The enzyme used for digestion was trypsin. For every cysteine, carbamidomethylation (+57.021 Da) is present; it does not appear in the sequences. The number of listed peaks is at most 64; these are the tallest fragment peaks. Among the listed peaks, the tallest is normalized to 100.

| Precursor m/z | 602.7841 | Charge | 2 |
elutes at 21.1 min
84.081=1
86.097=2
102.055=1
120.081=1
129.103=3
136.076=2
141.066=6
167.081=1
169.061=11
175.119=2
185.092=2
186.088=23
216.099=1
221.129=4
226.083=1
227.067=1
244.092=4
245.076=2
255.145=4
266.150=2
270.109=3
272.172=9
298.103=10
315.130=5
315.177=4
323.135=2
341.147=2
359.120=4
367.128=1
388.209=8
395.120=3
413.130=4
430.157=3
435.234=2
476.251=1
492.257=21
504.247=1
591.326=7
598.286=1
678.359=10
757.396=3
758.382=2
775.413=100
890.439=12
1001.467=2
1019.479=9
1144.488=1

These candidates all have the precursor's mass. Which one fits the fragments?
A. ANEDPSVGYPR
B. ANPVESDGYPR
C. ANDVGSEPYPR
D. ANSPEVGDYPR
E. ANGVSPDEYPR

A; ANEDPSVGYPR.

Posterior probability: 0.99
Marked peaks: 102.055 -> immonium E; 136.076 -> immonium Y; 167.081 -> internal-PS-H2O; 169.061 -> b2-NH3; 175.119 -> y1; 185.092 -> internal-PS; 186.088 -> b2; 216.099 -> internal-NE-CO; 226.083 -> internal-NE-H2O; 227.067 -> internal-ED-H2O; 244.092 -> internal-NE; 245.076 -> internal-ED; 255.145 -> y2-NH3; 272.172 -> y2; 298.103 -> b3-NH3; 315.130 -> b3; 359.120 -> internal-NED; 388.209 -> y7++; 413.130 -> b4-NH3; 430.157 -> b4; 435.234 -> y3; 492.257 -> y4; 504.247 -> internal-PSVGY; 591.326 -> y5; 678.359 -> y6; 757.396 -> y7-H2O; 758.382 -> y7-NH3; 775.413 -> y7; 890.439 -> y8; 1001.467 -> y9-H2O; 1019.479 -> y9